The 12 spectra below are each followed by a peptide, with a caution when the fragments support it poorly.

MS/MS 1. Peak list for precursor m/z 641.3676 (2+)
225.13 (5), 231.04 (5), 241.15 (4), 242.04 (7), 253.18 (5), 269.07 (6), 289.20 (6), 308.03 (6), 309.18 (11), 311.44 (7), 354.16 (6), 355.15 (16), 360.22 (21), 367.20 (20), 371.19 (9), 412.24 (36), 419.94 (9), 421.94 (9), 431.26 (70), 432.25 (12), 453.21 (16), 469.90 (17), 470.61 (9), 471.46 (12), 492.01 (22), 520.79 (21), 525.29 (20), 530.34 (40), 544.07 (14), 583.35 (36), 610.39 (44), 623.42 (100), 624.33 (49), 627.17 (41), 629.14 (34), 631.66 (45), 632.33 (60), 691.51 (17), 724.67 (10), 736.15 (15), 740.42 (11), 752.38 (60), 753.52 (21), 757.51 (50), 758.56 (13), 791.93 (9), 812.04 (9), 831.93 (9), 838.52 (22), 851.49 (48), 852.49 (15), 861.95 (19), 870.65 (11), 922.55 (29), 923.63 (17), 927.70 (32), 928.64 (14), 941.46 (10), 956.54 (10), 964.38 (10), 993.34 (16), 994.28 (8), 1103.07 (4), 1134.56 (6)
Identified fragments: 225.13: b3-17, 242.04: b3, 289.20: y2, 355.15: b4, 360.22: y3, 412.24: b5, 431.26: y4, 432.25: y4 iso1, 520.79: y10(2+), 525.29: b6, 530.34: y5, 632.33: precursor-18(2+), 740.42: y7-17, 752.38: b8, 753.52: b8 iso1, 757.51: y7, 758.56: y7 iso1, 851.49: b9, 852.49: b9 iso1, 870.65: y8, 922.55: b10, 923.63: b10 iso1, 927.70: y9, 928.64: y9 iso1
Candidates, best first:
1. (+26)-AGSLGINLVAANR [90%]

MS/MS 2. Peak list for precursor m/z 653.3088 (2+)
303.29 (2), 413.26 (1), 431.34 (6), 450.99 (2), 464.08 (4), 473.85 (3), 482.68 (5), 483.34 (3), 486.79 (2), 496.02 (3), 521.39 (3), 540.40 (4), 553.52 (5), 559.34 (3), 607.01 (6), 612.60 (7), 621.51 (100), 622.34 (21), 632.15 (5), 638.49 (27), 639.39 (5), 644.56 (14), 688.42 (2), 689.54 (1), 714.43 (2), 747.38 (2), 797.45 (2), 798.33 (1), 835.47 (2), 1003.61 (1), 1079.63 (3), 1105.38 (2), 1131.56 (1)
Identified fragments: 303.29: y2, 413.26: y3-18, 431.34: y3, 473.85: y7-18(2+), 482.68: y7(2+), 540.40: y8(2+), 559.34: y4, 644.56: precursor-18(2+), 747.38: b6, 1079.63: y8, 1131.56: b9
Candidates, best first:
1. (ac)-ALDEM(ox)EKQQR [40%]
2. other [60%]

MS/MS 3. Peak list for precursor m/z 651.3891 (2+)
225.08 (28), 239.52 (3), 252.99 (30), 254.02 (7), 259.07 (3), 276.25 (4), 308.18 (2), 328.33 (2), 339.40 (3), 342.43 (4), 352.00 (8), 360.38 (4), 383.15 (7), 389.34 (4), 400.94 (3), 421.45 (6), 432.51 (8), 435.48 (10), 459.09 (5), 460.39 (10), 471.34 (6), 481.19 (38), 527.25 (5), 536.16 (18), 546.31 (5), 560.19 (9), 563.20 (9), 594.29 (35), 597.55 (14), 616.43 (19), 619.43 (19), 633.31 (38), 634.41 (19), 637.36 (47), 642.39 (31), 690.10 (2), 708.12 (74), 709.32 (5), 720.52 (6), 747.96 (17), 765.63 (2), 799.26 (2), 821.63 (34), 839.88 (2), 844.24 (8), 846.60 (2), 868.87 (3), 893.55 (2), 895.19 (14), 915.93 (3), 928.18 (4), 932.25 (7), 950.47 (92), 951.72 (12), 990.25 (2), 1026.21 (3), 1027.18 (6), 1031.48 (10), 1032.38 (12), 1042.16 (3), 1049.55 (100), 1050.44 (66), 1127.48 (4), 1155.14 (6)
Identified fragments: 225.08: a2, 252.99: b2, 259.07: y2-17, 276.25: y2, 352.00: b3, 389.34: y3, 481.19: b4, 536.16: y4, 594.29: b5, 637.36: y5, 642.39: precursor-18(2+), 708.12: y6, 709.32: y6 iso1, 821.63: y7, 950.47: y8, 1031.48: y9-18, 1032.38: y9-17, 1049.55: y9, 1050.44: y9 iso1, 1127.48: a10
Candidates, best first:
1. (+26)-ILVELATFLEK [90%]

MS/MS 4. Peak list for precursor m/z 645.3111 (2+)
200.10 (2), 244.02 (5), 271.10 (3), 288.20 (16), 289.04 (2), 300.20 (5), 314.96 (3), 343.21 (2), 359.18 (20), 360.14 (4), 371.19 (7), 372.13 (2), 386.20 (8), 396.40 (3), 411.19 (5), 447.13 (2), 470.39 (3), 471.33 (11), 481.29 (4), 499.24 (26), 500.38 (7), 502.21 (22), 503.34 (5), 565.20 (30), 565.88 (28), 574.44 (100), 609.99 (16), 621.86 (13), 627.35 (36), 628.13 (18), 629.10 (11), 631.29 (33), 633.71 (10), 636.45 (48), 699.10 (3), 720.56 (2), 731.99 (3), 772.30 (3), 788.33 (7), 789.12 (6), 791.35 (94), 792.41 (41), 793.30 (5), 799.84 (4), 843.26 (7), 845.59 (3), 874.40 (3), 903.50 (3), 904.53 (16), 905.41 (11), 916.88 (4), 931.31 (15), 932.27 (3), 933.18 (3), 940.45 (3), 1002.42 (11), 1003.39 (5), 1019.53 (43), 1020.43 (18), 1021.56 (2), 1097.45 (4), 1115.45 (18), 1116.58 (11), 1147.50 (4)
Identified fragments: 271.10: b3, 288.20: y2, 359.18: y3, 360.14: y3 iso1, 386.20: b4, 481.29: b5-18, 499.24: b5, 500.38: b5 iso1, 502.21: y4, 503.34: y4 iso1, 565.20: y9-18(2+), 574.44: y9(2+), 609.99: y10(2+), 631.29: y5, 636.45: precursor-18(2+), 788.33: b7, 791.35: y6, 792.41: y6 iso1, 904.53: y7, 905.41: y7 iso1, 931.31: b8, 932.27: b8 iso1, 1002.42: b9, 1003.39: b9 iso1, 1019.53: y8, 1020.43: y8 iso1, 1097.45: b10-18, 1115.45: b10, 1116.58: b10 iso1, 1147.50: y9
Candidates, best first:
1. AAQDLC(cam)EE(me)ALR [85%]
2. other [15%]

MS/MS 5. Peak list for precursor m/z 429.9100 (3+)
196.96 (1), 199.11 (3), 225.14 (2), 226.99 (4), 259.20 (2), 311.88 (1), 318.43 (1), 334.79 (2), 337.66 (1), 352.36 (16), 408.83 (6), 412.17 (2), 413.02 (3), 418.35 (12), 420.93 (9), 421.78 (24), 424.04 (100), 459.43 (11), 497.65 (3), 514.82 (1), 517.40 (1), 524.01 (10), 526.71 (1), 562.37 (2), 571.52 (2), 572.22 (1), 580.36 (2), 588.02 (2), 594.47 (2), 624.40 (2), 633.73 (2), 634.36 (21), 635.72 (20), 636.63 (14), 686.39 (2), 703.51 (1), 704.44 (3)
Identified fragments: 225.14: b2-17, 352.36: y6(2+), 408.83: y7(2+), 424.04: precursor-18(3+), 459.43: y8(2+), 524.01: y9(2+), 562.37: b10-18(2+), 580.36: y10(2+)
Candidates, best first:
1. QLETLGQ(deam)EKLK [98%]

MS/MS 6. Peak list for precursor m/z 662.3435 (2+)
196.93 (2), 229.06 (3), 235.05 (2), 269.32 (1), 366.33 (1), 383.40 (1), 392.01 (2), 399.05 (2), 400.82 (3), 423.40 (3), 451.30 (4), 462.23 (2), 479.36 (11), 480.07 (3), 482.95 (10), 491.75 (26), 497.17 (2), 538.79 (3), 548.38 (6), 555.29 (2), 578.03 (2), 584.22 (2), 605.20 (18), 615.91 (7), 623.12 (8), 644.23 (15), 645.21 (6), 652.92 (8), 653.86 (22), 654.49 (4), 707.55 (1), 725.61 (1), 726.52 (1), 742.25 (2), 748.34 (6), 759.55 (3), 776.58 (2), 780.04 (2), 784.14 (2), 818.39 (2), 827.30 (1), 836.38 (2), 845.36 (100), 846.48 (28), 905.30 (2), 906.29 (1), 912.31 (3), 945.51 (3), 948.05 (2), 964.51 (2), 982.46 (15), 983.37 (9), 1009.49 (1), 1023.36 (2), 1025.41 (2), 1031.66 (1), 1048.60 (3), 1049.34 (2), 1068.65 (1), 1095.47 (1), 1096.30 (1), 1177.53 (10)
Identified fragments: 229.06: b2, 423.40: y7(2+), 451.30: a4, 462.23: b4-17, 479.36: b4, 482.95: y8-18(2+), 491.75: y8(2+), 605.20: y10(2+), 644.23: y5-17, 748.34: y6, 845.36: y7, 846.48: y7 iso1, 905.30: b8, 906.29: b8 iso1, 982.46: y8, 983.37: y8 iso1, 1048.60: b9, 1177.53: b10
Candidates, best first:
1. DLLHPSLEE(me)EK [70%]
2. DLLHPSLE(me)EEK [15%]
3. DLLHPSLEEE(me)K [10%]
Positional isomers that this scan does not fully resolve.

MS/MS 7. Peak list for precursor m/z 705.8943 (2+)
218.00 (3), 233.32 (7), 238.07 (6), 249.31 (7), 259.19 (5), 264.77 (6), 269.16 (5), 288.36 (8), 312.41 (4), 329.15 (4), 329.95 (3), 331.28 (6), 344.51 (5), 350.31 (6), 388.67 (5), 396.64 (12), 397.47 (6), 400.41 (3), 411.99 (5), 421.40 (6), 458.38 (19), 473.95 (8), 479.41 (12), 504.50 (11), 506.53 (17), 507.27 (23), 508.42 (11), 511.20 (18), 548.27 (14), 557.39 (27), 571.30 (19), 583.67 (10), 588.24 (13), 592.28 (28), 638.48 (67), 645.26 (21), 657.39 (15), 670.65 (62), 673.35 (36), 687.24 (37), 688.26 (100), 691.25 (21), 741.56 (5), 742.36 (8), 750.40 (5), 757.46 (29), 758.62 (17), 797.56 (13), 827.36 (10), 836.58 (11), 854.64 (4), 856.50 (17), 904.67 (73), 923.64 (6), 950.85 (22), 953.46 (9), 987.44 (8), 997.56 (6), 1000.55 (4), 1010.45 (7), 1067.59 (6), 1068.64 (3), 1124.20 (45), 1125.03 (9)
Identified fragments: 259.19: a2, 269.16: b2-18, 288.36: y2, 458.38: y4, 479.41: a4, 507.27: b4, 557.39: y5, 670.65: y6, 741.56: b6, 757.46: y7, 758.62: y7 iso1, 836.58: b7-18, 854.64: b7, 904.67: y8, 953.46: b8, 1010.45: b9, 1067.59: y9, 1068.64: y9 iso1
Candidates, best first:
1. (ac)-MLGYFSLVGLLR [75%]
2. other [25%]

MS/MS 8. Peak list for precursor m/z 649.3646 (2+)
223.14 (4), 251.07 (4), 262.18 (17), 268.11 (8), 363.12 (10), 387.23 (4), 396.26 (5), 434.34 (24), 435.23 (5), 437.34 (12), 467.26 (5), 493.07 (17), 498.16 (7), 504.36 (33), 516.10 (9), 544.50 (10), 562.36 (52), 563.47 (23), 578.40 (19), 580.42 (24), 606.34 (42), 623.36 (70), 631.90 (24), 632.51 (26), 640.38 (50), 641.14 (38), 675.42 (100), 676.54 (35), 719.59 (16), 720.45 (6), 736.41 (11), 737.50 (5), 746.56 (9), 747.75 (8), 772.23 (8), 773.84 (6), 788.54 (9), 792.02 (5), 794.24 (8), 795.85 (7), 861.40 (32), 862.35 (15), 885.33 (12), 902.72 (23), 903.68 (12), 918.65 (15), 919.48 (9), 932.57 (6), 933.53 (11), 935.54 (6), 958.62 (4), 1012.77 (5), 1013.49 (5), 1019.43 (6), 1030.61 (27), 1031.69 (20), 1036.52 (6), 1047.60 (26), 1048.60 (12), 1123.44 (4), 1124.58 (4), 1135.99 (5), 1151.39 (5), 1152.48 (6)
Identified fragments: 251.07: b2-17, 262.18: y2, 268.11: b2, 363.12: y3, 396.26: b3, 434.34: y4, 435.23: y4 iso1, 516.10: y9(2+), 562.36: y5, 563.47: y5 iso1, 606.34: b5-17, 623.36: b5, 640.38: precursor-18(2+), 675.42: y6, 676.54: y6 iso1, 736.41: b6, 737.50: b6 iso1, 788.54: y7, 935.54: b8, 1013.49: y9-17, 1030.61: y9, 1031.69: y9 iso1, 1036.52: b9
Candidates, best first:
1. (+26)-QLQNIIQATSR [85%]
2. other [15%]

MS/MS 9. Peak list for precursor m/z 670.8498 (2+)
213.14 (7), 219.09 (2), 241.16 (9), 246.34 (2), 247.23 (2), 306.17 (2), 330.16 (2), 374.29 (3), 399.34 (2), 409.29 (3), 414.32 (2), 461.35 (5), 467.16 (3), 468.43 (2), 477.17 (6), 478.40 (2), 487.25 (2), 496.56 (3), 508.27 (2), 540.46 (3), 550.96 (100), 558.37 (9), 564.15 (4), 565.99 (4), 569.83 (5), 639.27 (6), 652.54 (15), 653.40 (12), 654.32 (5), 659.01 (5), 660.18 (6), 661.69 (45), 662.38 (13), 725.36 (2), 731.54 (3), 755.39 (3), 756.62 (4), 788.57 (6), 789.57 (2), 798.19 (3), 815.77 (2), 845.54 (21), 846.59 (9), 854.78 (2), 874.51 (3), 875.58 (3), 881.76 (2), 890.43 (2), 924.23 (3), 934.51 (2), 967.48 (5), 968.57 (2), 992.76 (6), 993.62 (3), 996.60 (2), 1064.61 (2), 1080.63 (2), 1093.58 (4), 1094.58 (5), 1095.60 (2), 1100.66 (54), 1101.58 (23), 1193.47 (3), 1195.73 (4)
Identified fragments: 213.14: a2, 241.16: b2, 374.29: y3, 467.16: b4, 487.25: y4, 550.96: y9(2+), 661.69: precursor-18(2+), 725.36: b6, 874.51: y7, 967.48: b8, 968.57: b8 iso1, 1080.63: b9, 1100.66: y9, 1101.58: y9 iso1
Candidates, best first:
1. (+26)-LTPEEEEILNK [85%]
2. other [15%]

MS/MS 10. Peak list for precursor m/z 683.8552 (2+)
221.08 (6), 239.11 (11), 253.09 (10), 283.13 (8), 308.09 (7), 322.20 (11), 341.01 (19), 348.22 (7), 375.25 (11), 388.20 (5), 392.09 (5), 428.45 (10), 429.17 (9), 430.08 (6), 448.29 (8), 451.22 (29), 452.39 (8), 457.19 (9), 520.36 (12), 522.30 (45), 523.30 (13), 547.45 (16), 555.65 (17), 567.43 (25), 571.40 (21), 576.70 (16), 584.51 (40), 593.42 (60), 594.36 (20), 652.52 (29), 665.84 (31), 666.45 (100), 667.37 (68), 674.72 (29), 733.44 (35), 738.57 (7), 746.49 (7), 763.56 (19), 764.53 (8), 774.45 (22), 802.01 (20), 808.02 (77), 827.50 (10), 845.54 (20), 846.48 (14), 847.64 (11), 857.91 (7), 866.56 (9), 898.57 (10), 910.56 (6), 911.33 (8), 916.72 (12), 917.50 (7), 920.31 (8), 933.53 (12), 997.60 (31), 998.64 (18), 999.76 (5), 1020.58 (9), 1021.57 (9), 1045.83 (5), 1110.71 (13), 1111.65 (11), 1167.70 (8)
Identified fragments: 322.20: y2, 451.22: y3, 452.39: y3 iso1, 522.30: y4, 523.30: y4 iso1, 593.42: y5, 594.36: y5 iso1, 763.56: y7, 764.53: y7 iso1, 774.45: b7, 827.50: b8-18, 845.54: b8, 846.48: b8 iso1, 898.57: b9-18, 910.56: y8, 997.60: y9, 998.64: y9 iso1, 1110.71: y10
Candidates, best first:
1. (ac)-LTLSM(ox)AVAAEFR [85%]
2. other [15%]

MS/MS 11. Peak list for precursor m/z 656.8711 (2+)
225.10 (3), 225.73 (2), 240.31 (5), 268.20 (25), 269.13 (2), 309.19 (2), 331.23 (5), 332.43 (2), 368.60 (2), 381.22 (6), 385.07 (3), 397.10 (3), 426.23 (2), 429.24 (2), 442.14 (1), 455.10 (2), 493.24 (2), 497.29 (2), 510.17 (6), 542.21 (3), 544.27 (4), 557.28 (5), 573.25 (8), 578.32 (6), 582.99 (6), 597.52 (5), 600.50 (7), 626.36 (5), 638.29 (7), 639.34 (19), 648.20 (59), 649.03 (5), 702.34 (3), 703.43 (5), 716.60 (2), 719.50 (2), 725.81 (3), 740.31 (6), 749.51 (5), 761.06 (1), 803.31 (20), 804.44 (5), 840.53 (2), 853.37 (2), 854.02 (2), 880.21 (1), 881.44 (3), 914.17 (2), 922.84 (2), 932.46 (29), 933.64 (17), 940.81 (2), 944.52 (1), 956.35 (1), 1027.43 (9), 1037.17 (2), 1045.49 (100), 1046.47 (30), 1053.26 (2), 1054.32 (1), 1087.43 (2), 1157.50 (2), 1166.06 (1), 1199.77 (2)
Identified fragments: -
Candidates, best first: unassigned

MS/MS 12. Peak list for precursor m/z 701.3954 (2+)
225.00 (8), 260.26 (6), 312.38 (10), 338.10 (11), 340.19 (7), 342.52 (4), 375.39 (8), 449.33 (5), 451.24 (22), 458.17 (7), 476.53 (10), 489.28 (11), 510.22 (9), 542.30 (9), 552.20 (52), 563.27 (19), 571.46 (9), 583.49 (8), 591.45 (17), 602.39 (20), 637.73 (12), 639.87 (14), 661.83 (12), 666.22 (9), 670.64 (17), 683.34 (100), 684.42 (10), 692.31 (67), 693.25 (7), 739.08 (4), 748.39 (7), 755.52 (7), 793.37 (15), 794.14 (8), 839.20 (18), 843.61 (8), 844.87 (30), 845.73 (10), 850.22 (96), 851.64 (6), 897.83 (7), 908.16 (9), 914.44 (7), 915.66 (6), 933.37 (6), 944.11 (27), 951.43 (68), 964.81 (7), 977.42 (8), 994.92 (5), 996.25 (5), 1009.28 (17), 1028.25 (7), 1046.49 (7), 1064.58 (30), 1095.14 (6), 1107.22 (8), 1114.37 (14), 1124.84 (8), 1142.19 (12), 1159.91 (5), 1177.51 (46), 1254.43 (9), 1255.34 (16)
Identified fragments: 225.00: b2, 260.26: y2, 338.10: b3, 451.24: b4, 458.17: y4-18, 552.20: b5, 563.27: y5, 692.31: precursor-18(2+), 793.37: y7, 839.20: b8, 850.22: y8, 933.37: y9-18, 951.43: y9, 1046.49: y10-18, 1064.58: y10, 1177.51: y11, 1255.34: b12
Candidates, best first:
1. (+26)-VVLLTGETSTDLK [85%]
2. other [15%]

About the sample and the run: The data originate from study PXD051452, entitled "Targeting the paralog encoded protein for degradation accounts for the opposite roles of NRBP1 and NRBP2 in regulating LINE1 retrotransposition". This one is from Homo sapiens. The protein sample was treated with trypsin for digestion. The fragment scans are low resolution (about ±0.5 m/z).